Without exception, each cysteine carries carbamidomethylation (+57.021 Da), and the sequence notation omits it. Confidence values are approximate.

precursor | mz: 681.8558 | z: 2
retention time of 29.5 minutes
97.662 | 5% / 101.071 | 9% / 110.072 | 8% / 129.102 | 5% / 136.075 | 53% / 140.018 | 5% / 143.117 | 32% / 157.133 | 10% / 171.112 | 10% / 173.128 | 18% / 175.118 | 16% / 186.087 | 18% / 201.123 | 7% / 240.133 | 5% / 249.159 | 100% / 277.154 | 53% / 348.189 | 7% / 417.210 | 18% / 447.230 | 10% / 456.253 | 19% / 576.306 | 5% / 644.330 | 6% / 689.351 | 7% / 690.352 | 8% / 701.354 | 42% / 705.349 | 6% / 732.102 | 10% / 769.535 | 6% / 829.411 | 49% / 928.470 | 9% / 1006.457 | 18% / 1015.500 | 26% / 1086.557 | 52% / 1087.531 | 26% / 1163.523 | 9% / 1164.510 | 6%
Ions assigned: 101.071 (immonium Q) | 136.075 (immonium Y) | 175.118 (y1+) | 186.087 (int QG) | 249.159 (a2+) | 277.154 (b2+) | 348.189 (b3+) | 417.210 (b4-H2O+) | 456.253 (y4+) | 644.330 (y6+) | 701.354 (y7+) | 829.411 (y8+) | 928.470 (y9+) | 1015.500 (y10+) | 1086.557 (y11+)
Best candidate: YIASVQGSTPSPR
Reliability: 0.99
Close rivals: none
Mods: none | Chemical formula: C59H95N17O20 | Precursor mass error: +2.3 ppm | Matched intensity: 69% | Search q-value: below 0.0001 | Source protein: E3 SUMO-protein ligase RanBP2 (RANBP2, P49792) | Protein positions: 11-23 | Protein's organism: Homo sapiens

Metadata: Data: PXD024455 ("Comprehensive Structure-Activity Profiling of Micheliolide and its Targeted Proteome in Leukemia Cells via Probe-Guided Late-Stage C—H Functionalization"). Taxonomy: Homo sapiens. Recorded for this sample: strain: M9-ENL1; material: cell lysate; extract: neutravidin pull-down with biotinylated micheliolide probe. Protein cleavage by trypsin. Instrument and fragmentation method: Q Exactive Plus, HCD.